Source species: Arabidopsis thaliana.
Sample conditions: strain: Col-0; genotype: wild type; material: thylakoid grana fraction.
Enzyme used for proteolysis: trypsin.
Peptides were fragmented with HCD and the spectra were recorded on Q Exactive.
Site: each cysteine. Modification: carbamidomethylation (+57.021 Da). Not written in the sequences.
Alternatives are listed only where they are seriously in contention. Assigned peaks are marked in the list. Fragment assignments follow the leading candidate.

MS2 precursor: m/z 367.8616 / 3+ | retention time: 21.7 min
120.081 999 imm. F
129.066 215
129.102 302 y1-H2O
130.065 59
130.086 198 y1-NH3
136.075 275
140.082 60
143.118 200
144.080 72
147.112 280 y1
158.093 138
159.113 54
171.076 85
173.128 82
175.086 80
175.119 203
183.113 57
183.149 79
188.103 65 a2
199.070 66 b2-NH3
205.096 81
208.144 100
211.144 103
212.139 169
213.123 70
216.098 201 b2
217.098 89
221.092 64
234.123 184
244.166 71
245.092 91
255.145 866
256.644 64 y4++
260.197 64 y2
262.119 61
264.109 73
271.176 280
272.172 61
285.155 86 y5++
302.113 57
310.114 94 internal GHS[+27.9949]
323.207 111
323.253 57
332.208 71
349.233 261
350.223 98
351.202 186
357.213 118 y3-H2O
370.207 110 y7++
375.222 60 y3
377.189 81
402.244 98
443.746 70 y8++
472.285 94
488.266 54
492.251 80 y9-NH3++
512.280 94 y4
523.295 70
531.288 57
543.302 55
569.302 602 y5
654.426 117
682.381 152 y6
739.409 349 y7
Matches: {"TNFGIGHS[+27.9949]IK": "90%"}
Mods: formylation on S8
Chemical formula: C49H76N14O15
Theoretical neutral mass: 1100.5615 Da
Precursor error: +1.4 ppm
Cleavages seen: 8 of 9